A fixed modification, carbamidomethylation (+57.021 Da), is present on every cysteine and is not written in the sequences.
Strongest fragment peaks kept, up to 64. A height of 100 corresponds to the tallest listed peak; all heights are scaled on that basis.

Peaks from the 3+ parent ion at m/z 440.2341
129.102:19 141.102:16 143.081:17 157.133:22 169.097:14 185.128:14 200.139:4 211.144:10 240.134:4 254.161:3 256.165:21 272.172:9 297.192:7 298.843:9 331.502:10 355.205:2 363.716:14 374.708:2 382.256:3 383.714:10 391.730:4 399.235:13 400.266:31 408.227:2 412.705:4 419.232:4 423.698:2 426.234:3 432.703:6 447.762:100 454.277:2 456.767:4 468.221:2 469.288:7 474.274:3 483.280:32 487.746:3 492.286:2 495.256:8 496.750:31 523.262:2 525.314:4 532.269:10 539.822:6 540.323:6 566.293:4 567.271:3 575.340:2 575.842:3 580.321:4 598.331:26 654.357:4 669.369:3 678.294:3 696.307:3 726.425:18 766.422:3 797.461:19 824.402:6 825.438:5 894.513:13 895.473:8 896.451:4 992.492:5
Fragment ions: 447.762: y8-H3PO4^2; 483.280: y9-H3PO4^2; 496.750: y8^2; 400.266: y3; 598.331: y5-H3PO4; 157.133: internal AL-CO; 256.165: b3; 129.102: y1-H2O; 797.461: y7-H3PO4; 726.425: y6-H3PO4; 143.081: b2; 141.102: internal AP-CO; 363.716: y6-H3PO4^2; 169.097: internal AP; 185.128: internal AL; 399.235: y7-H3PO4^2; 894.513: y8-H3PO4; 532.269: y9^2; 469.288: y4-H3PO4; 297.192: internal PAK; 540.323: y10-H3PO4^2 13C; 539.822: y10-H3PO4^2; 824.402: y6; 992.492: y8; 412.705: y6^2; 200.139: internal AK; 240.134: internal APA; 696.307: y5; 426.234: internal PAKE; 487.746: y8-H2O^2; 575.842: y11-H3PO4^2 13C; 382.256: y3-H2O; 254.161: internal PR; 678.294: y5-H2O; 575.340: y11-H3PO4^2; 523.262: y9-H2O^2
Leading candidate: AALAPAKES(ph)PRK
Assignment confidence: 0.99
Formula: C54H96N17O19P | Error: -0.1 ppm | Protein: Treacle protein (TCOF1, Q13428) | Location: 898-909 | Species: Homo sapiens | Stretches of unproven order: P5-A6, E8-S9, P10-K12

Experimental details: The analysed material came from Homo sapiens. The mass spectrometer used for acquisition was Orbitrap Fusion.